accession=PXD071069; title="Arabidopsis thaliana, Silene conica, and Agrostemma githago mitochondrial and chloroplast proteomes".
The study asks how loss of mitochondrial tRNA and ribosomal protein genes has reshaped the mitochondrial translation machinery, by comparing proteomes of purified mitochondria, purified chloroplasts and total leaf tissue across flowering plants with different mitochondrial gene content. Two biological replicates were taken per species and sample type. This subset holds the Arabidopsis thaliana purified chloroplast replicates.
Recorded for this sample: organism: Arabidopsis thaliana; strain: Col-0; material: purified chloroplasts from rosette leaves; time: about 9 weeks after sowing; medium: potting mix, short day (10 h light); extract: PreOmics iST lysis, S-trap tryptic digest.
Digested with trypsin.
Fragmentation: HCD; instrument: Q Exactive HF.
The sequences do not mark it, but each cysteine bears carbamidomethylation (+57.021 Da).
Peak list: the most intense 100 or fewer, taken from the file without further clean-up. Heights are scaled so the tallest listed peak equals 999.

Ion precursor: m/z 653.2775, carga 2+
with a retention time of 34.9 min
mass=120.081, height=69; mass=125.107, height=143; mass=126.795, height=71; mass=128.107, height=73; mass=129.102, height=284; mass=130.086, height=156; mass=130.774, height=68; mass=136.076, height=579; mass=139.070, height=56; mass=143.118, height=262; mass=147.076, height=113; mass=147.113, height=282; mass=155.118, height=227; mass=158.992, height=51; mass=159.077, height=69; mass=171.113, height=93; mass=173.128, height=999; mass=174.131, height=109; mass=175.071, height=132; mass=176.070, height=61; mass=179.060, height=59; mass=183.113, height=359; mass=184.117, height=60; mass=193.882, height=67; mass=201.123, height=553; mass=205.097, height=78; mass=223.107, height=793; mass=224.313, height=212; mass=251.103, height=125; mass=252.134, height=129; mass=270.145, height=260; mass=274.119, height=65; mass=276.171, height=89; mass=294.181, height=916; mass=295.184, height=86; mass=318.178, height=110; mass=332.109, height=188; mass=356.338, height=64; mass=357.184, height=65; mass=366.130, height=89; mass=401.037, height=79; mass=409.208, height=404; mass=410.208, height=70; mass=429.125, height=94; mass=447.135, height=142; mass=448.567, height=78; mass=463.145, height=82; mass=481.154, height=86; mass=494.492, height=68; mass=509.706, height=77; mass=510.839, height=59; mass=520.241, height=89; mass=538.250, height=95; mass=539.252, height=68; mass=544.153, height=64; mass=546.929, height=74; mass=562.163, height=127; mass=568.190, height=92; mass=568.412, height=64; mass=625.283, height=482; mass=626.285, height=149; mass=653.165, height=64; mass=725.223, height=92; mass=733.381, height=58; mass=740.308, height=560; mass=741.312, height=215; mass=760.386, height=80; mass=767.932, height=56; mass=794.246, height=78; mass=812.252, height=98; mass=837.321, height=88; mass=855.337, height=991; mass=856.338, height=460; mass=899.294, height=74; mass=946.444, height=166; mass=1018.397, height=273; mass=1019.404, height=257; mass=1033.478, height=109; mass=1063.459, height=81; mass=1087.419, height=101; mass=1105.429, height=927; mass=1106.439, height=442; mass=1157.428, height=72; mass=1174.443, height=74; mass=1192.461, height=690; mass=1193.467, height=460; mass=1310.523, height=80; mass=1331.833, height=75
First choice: LSSYDDSEDFK (prob. 99%)
Calculated monoisotopic mass: 1304.5408 Da
Share of listed intensity explained: 77%
Measured neutral mass: 1304.540 Da
Order not shown by the fragments: none
Matched peaks: 120.081 imm(F), 129.102 y(1)-H2O, 130.086 y(1)-NH3, 136.076 imm(Y), 147.076 internal SS-CO, 147.113 y(1), 173.128 a(2), 174.131 a(2)+i, 175.071 internal SS, 183.113 b(2)-H2O, 184.117 b(2)-H2O+i, 201.123 b(2), 223.107 internal SY-CO, 251.103 internal SY, 270.145 b(3)-H2O, 276.171 y(2)-H2O, 294.181 y(2), 295.184 y(2)+i, 332.109 internal DSE, 366.130 internal SYD, 409.208 y(3), 410.208 y(3)+i, 447.135 internal DDSE, 481.154 internal SYDD, 509.706 y(8)²⁺, 520.241 y(4)-H2O, 538.250 y(4), 539.252 y(4)+i, 625.283 y(5), 626.285 y(5)+i, 740.308 y(6), 741.312 y(6)+i, 837.321 y(7)-H2O, 855.337 y(7), 856.338 y(7)+i, 1018.397 y(8), 1019.404 y(8)+i, 1087.419 y(9)-H2O, 1105.429 y(9), 1106.439 y(9)+i, 1174.443 y(10)-H2O, 1192.461 y(10), 1193.467 y(10)+i